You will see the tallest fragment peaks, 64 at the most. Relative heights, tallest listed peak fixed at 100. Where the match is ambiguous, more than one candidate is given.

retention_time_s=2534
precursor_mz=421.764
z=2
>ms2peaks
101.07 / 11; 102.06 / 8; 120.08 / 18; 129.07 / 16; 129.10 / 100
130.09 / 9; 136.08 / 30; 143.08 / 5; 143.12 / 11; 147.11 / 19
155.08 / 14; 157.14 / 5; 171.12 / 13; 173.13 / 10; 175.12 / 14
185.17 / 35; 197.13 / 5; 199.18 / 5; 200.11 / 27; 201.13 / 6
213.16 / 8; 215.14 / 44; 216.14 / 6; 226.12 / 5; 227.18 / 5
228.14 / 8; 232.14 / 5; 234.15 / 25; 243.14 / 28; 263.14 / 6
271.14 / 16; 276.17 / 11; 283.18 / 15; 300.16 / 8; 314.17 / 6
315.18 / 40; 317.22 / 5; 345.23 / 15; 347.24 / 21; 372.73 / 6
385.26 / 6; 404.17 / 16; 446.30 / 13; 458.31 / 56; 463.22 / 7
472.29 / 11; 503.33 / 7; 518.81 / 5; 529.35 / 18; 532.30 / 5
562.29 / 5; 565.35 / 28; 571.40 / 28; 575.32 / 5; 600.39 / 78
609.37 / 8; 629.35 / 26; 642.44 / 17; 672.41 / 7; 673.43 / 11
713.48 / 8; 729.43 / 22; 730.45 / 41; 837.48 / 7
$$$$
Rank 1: LEAAGLIR
Probability: 99%
Elemental formula: C37H67N11O11 | Theoretical neutral mass: 841.5022 Da | Share of listed intensity explained: 25% | Bond coverage: 5 of 7 | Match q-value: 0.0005 | Neutral mass: 841.513 Da | Residues whose order the peaks leave open: G5-I7
Matched peaks:
Imm-E 102.06
y1 175.12
a2 215.14
b2 243.14
b3 314.17
y4 458.31
y5 529.35
y6 600.39
y7 729.43
Probably co-isolated: GAAAIIIGR, 2+, precursor 421.27. Ions: b2 129.07, b3 200.11, y2 232.14, b4 271.14, y3 345.23, y5 571.40, y6 642.44, y7 713.48

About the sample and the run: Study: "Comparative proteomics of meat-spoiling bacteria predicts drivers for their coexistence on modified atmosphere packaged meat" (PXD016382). Sample details: material: bacterial cells; medium: meat simulation medium; time: exponential growth phase. The proteins underwent trypsin digestion. MS/MS on Q Exactive HF-X, fragmentation by HCD.